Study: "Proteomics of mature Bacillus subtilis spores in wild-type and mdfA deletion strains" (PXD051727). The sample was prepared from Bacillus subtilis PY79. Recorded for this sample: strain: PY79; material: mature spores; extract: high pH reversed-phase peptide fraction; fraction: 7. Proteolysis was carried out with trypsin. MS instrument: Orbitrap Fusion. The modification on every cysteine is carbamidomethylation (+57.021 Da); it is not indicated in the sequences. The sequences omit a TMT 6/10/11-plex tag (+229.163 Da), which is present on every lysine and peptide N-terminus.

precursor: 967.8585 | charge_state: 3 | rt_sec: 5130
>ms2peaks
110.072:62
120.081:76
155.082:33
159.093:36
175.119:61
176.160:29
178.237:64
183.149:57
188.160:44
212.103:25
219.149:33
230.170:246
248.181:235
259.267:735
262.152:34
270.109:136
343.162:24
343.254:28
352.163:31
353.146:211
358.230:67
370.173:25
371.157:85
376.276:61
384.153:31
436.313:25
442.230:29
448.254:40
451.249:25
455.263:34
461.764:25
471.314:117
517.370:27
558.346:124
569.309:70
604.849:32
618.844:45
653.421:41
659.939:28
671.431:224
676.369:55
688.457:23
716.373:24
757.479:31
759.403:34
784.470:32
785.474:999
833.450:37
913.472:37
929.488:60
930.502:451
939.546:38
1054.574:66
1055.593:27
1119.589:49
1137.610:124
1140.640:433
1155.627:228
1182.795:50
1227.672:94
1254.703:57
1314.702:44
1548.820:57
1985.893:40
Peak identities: y(1) +R at 175.119 | y(2) +S at 262.152 | y(4) +SV at 448.254 | y(8) at 833.450 | y(9) +P at 930.502 | y(11) +PI at 1140.640 | y(12) +S at 1227.672 | y(13) +S at 1314.702 | y(15) +FS at 1548.820 | b(1) +Q at 358.230 | b(2) +I at 471.314 | b(3) +S at 558.346 | b(4) +I at 671.431 | b(5) +N at 785.474 | b(7) +PG at 939.546 | b(8) +D at 1054.574 | b(9) +T at 1155.627 | b(10) +V at 1254.703 | y(7)-17 at 759.403 | y(9)-17 at 913.472 | b(4)-18 at 653.421 | b(9)-18 at 1137.610 | a(5) at 757.479 | int(PG) at 155.082 | int(NP) at 212.103 | int(PGD) at 270.109 | int(PGNT) at 370.173 | int(PGDT) at 371.157 | int(NPGD) at 384.153 | immonium F at 120.081 | intact tag at 230.170
Match: QISINPGDTVVFSSSPIPGNTISVSR, 99%
Elemental formula: C124[13C]4H210N33[15N]O42
Calculated monoisotopic mass: 2900.5446 Da
Intensity explained: 64%
Bond coverage: 18 of 25
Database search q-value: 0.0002
Source protein: Ribonuclease J1 (rnjA, Q45493)
Protein positions: 318-343
Stretches of unproven order: P6-G7, F12-S13, P16-I17, G19-I22, S23-V24